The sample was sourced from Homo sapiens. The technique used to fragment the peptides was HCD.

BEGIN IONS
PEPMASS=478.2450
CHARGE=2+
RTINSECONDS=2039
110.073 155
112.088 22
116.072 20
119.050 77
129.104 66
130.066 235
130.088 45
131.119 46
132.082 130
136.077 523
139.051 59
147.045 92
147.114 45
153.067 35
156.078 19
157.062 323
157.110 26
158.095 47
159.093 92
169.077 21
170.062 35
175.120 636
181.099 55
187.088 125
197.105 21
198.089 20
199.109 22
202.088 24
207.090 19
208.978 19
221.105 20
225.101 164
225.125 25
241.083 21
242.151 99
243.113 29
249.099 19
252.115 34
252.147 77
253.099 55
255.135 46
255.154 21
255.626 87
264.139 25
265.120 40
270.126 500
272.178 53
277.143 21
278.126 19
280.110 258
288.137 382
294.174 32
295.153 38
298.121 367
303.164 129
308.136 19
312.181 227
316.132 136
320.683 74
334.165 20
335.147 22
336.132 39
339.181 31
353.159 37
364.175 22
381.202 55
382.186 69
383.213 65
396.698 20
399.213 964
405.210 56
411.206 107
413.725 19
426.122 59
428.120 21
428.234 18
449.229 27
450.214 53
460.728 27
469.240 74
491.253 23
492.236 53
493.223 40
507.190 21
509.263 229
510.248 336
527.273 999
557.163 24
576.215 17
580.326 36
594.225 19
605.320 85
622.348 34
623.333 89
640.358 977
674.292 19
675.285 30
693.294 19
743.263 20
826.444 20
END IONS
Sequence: EWLQSHR
P(correct): 0.99
Mass error: +8.7 ppm
Source protein: Peroxisomal biogenesis factor 19 (PEX19, P40855)
Position in protein: 201-207
Order taken from the database: none
Ion assignments: 110.073 -> Imm-H | 112.088 -> Imm-R-NH3 | 157.110 -> y1-H2O | 158.095 -> y1-NH3 | 159.093 -> Imm-W | 175.120 -> y1 | 197.105 -> internal SH-CO | 207.090 -> internal SH-H2O | 225.101 -> internal SH | 242.151 -> internal LQ | 255.135 -> y4-H2O²⁺ | 255.626 -> y4-NH3²⁺ | 264.139 -> y4²⁺ | 288.137 -> a2 | 295.153 -> y2-NH3 | 298.121 -> b2-H2O | 312.181 -> y2 | 316.132 -> b2 | 320.683 -> y5²⁺ | 335.147 -> internal QSH-H2O | 353.159 -> internal QSH | 381.202 -> y3-H2O | 382.186 -> y3-NH3 | 399.213 -> y3 | 405.210 -> y6-NH3²⁺ | 411.206 -> b3-H2O | 413.725 -> y6²⁺ | 428.234 -> internal WLQ | 469.240 -> precursor-H2O²⁺ | 509.263 -> y4-H2O | 510.248 -> y4-NH3 | 527.273 -> y4 | 622.348 -> y5-H2O | 623.333 -> y5-NH3 | 640.358 -> y5 | 826.444 -> y6